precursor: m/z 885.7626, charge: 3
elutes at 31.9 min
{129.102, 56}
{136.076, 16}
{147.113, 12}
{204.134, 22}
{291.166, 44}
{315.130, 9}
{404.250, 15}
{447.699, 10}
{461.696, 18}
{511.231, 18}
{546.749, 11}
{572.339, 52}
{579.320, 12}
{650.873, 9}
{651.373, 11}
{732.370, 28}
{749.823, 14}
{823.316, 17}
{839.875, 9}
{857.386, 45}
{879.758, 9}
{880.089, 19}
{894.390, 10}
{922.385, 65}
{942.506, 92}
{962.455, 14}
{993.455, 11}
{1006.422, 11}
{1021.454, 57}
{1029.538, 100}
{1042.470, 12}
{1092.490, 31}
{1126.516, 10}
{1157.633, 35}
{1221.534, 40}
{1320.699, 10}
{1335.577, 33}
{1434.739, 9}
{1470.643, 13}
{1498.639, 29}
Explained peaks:
mz,ion
129.102,y1-H2O
136.076,immonium Y
147.113,y1
204.134,y2
291.166,y3
315.130,int AEN
404.250,y4
461.696,b8++
511.231,b9++
546.749,b10++
572.339,y6
579.320,y11++
732.370,y7
749.823,b13++
823.316,b7
857.386,b15++
879.758,prec-H2O+++
880.089,prec-NH3+++
894.390,a8
922.385,b8
942.506,y9
962.455,b17++
993.455,a9
1021.454,b9
1029.538,y10
1042.470,b18++
1092.490,b10
1126.516,b20++
1157.633,y11
1221.534,b11
1320.699,y12
1335.577,b12
1434.739,y13
1470.643,a13
1498.639,b13
Proposed sequence: TRC[+57.0215]TSC[+57.0215]GVVAENYKSPIC[+57.0215]PALSGK - 99%
PTMs: carbamidomethylation on C3, carbamidomethylation on C6 and carbamidomethylation on C18; Molecular formula: C110H183N33O37S3; Calculated monoisotopic mass: 2654.2615 Da; Precursor error: +1.7 ppm; Share of listed intensity explained: 95%; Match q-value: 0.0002; From protein: NAD-dependent protein deacylase sirtuin-5, mitochondrial (SIRT5, Q9NXA8); Position in protein: 164-187; Taxon: Homo sapiens; Neutral mass: 2654.266 Da

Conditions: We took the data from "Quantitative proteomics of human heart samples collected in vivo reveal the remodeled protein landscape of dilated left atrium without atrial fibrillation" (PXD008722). The sample under study is from Homo sapiens. Experimental condition: material: right atrium biopsy; clinical group: mitral valve regurgitation; fraction: 11. Peptides were generated by digestion with trypsin. Instrument: Q Exactive; fragmentation: HCD.